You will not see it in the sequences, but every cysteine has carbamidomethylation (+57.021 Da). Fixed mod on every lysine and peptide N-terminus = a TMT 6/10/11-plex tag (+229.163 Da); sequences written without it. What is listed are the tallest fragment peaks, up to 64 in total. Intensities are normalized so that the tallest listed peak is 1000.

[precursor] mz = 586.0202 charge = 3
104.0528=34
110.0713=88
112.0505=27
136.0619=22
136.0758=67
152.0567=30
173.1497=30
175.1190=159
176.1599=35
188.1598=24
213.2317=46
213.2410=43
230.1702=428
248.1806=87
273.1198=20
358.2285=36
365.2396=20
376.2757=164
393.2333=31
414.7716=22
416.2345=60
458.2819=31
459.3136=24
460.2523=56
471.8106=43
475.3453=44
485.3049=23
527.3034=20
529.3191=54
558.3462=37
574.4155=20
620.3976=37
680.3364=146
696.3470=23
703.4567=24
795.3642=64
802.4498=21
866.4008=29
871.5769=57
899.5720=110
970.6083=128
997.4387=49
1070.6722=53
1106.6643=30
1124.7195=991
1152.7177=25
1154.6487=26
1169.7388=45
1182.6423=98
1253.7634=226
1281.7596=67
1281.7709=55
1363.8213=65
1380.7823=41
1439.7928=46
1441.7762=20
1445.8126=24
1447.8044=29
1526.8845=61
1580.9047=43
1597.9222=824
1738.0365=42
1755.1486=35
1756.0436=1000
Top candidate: YSSKEEVVK - 90%
Modified residues: only the fixed ones; Chemical formula: C71[13C]12H137N14[15N]3O23; Share of listed intensity explained: 32%; Protein: Trinucleotide repeat-containing gene 6A protein (TNRC6A, Q8NDV7); Protein positions: 1823-1831; Organism: Homo sapiens; Observed mass: 1755.039 Da; Stretches of unproven order: S2-E5
Fragment annotation:
m/z 1756.04: parent
m/z 230.17: intact tag
m/z 376.28: y1
m/z 1182.64: b6
m/z 136.08: immonium Y
m/z 1363.82: y8
m/z 475.35: y2
m/z 1380.78: b8
m/z 393.23: b1
m/z 1154.65: a6
m/z 703.46: y4
m/z 574.42: y3
m/z 527.30: b5^2
m/z 365.24: a1

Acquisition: Sample source (organism): Homo sapiens. Conditions of this sample: material: esophageal biopsy; multiplexed: Barrett's esophagus, paired adjacent normal and non-Barrett's control biopsies. The digesting enzyme was trypsin. Tandem mass spectra were obtained on Q Exactive HF-X. These are deconvoluted peaks, so an ion of higher charge, the precursor included, can appear at its 1+ m/z.